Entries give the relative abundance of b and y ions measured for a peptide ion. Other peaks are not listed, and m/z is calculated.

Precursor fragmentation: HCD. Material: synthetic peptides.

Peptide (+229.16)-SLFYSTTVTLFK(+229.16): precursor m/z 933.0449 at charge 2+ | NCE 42
317.202: 100 "b1"
376.276: 52 "y1"
430.286: 83 "b2"
523.344: 38 "y2"
577.355: 71 "b3"
636.428: 19 "y3"
737.476: 20 "y4"
740.418: 30 "b4"
827.450: 18 "b5"
836.544: 6 "y5"
928.498: 12 "b6"
937.592: 4 "y6"
1029.545: 14 "b7"
1038.640: 3 "y7"
1125.672: 5 "y8"
1128.614: 4 "b8"
1229.661: 6 "b9"
1288.735: 2 "y9"

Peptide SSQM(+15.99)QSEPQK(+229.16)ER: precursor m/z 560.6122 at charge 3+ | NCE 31
175.071: 14 "b2"
175.119: 8 "y1"
303.130: 6 "b3"
331.213: 3 "y3^2+"
443.769: 100 "y5^2+"
450.165: 6 "b4"
508.290: 20 "y6^2+"
551.806: 79 "y7^2+"
615.836: 75 "y8^2+"
689.353: 88 "y9^2+"
753.383: 20 "y10^2+"
796.899: 5 "y11^2+"
886.531: 4 "y5"

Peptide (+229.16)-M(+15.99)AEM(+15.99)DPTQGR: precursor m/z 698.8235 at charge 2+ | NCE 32
175.119: 2 "y1"
360.199: 1 "y3"
377.206: 3 "b1"
558.299: 100 "y5"
577.285: 2 "b3"
673.326: 1 "y6"
820.362: 2 "y7"
839.348: 20 "b5"
1020.441: 3 "y9"